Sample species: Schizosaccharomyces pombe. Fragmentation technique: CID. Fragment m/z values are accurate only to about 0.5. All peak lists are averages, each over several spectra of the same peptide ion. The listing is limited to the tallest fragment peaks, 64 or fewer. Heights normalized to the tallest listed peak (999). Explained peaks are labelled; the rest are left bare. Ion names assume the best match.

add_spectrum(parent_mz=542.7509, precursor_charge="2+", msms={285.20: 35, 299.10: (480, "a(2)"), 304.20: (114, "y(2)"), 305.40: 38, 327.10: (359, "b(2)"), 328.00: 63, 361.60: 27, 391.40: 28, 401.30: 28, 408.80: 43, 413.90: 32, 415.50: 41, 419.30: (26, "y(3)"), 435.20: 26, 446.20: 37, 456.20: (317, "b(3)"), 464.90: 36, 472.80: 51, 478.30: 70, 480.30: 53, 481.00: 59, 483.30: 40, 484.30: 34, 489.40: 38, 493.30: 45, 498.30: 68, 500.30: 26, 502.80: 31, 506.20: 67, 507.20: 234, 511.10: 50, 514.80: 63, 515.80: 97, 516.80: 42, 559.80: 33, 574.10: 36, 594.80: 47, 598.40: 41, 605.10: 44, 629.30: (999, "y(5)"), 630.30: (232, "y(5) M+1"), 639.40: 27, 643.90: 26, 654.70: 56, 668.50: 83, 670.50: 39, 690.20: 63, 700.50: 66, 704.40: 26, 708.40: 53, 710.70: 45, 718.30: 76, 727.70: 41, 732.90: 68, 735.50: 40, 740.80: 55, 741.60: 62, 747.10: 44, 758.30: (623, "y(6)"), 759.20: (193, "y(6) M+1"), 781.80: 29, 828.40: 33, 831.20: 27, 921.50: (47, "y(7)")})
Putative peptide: YYEPLDER
How sure: 95%
Alternative assignments: none found
Modifications: none
Elemental formula: C49H69N11O17
Calculated mass: 1083.4873 Da
Explained intensity: 56%
Bond coverage: 5 of 7
Source protein: Probable 6-phosphofructo-2-kinase C222.13c (SPAC222.13c, Q9UTE1)
Protein positions: 307-314
Residues whose order the peaks leave open: P4-L5, E7-R8